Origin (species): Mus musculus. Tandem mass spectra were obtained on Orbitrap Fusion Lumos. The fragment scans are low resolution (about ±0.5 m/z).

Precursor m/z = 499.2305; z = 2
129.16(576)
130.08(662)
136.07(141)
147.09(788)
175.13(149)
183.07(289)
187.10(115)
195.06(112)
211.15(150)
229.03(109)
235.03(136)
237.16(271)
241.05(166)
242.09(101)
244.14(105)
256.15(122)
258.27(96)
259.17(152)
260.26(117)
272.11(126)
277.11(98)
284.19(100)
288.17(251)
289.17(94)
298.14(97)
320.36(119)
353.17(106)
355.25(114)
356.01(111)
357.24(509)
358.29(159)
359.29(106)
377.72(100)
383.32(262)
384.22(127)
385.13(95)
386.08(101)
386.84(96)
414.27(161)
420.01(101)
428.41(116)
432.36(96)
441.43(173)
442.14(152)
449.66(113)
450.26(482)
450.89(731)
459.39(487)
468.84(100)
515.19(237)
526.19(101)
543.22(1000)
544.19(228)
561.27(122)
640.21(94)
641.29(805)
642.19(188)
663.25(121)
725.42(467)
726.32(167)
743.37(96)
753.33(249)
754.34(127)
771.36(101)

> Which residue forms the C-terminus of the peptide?
Lysine, symbol K.

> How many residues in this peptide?
It has 8 residues.

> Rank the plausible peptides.
#1 RMS[Phospho]GEPIK (99%)

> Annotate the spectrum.
* 129.16 = a(1)
* 130.08 = y(1)-17
* 147.09 = y(1)
* 272.11 = y(5)(2+) or b(5)-98(2+)
* 288.17 = b(2)
* 357.24 = y(3)
* 358.29 = y(3) isotope
* 414.27 = b(4)-98
* 450.26 = precursor-98(2+)
* 543.22 = y(5) or b(5)-98
* 640.21 = b(6)-98
* 641.29 = b(5)
* 642.19 = b(5) isotope
* 743.37 = y(7)-98
* 753.33 = b(7)-98
* 754.34 = b(7)-98 isotope

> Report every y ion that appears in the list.
y1 and y3.